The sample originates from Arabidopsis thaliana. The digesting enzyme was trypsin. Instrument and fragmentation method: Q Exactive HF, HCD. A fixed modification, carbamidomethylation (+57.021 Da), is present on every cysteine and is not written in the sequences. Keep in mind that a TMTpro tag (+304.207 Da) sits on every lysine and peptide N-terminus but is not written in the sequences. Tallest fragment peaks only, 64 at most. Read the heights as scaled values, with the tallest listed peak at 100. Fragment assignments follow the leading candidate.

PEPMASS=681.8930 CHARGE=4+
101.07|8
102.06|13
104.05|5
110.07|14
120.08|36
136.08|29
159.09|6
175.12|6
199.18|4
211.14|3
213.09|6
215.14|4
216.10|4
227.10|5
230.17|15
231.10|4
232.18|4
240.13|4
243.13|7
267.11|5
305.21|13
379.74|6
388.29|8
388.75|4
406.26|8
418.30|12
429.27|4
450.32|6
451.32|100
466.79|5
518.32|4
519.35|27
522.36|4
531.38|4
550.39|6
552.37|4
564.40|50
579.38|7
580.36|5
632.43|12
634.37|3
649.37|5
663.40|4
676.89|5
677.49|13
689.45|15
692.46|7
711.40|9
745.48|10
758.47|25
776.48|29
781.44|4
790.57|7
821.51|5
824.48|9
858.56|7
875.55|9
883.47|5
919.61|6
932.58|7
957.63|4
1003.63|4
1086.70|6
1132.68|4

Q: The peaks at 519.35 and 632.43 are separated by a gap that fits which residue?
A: Observed 113.08, residue mass 113.08, matched to leucine or isoleucine (L/I).

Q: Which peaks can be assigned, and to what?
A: 451.32 y1 +K | 564.40 y2 +L | 677.49 y3 +L | 790.57 y4 +L | 919.61 y5 +E | 406.26 b1 +T | 519.35 b2 +I | 632.43 b3 +L | 689.45 b4 +G | 776.48 b5 +S | 875.55 b6 +V | 932.58 b7 +G | 758.47 b5-H2O | 213.09 internal ET-H2O | 215.14 internal IE-CO | 216.10 internal SQ | 231.10 internal ET | 243.13 internal IE | 101.07 imm. Q | 102.06 imm. E | 305.21 whole tag

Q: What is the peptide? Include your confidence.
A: TILGSVGAETEDSQIELLLK
Assignment confidence: confident

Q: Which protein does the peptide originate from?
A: Large ribosomal subunit protein P2y (RPP2B, Q9SLF7), residues 25 to 44; it is shared, with other genes numbering 3.

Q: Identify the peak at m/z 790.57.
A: m/z 790.57 is y4: the last 4 residues (LLLK), charge 1+.

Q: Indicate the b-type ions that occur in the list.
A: b1, b2, b3, b4, b5, b6 and b7.